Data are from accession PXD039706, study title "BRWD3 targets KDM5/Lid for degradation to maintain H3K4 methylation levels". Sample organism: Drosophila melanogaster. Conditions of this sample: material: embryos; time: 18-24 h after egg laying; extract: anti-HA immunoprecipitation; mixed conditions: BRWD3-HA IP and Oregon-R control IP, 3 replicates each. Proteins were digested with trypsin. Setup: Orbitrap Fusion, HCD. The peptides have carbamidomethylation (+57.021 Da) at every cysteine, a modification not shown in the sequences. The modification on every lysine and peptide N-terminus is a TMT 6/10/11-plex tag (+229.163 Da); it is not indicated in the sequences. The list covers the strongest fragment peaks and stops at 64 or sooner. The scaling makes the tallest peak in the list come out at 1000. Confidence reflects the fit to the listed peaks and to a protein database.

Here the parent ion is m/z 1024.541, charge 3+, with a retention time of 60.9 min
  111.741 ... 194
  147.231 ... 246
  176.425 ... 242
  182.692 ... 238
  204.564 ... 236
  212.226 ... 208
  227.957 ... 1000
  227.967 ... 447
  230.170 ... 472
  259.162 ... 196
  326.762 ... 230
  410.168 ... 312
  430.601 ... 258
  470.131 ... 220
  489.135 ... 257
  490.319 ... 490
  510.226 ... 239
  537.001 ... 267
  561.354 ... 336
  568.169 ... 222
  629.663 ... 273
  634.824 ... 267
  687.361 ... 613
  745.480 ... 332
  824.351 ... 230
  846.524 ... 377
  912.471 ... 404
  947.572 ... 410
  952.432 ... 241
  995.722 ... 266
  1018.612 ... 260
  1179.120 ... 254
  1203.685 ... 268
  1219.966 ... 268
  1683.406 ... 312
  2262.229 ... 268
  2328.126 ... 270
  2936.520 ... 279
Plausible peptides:
1. QASGGGPQTTTAGPSAGNVANATTALAGGK (good)
Molecular formula: C122[13C]8H217N37[15N]2O46 | Theoretical neutral mass: 3070.6049 Da | Matched intensity: 33% | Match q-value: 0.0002 | Protein match: non-specific serine/threonine protein kinase (gish, A0A0B4KHL4) | Measured neutral mass: 3070.601 Da
Peak annotations:
  111.741 ... 194 none
  147.231 ... 246 none
  176.425 ... 242 none
  182.692 ... 238 none
  204.564 ... 236 none
  212.226 ... 208 none
  227.957 ... 1000 none
  227.967 ... 447 none
  230.170 ... 472 tag ion
  259.162 ... 196 none
  326.762 ... 230 none
  410.168 ... 312 none
  430.601 ... 258 none
  470.131 ... 220 none
  489.135 ... 257 none
  490.319 ... 490 y3
  510.226 ... 239 none
  537.001 ... 267 none
  561.354 ... 336 y4
  568.169 ... 222 none
  629.663 ... 273 none
  634.824 ... 267 none
  687.361 ... 613 b6
  745.480 ... 332 y6
  824.351 ... 230 none
  846.524 ... 377 y7
  912.471 ... 404 b8
  947.572 ... 410 y8
  952.432 ... 241 none
  995.722 ... 266 none
  1018.612 ... 260 y9
  1179.120 ... 254 none
  1203.685 ... 268 y11
  1219.966 ... 268 none
  1683.406 ... 312 none
  2262.229 ... 268 none
  2328.126 ... 270 none
  2936.520 ... 279 none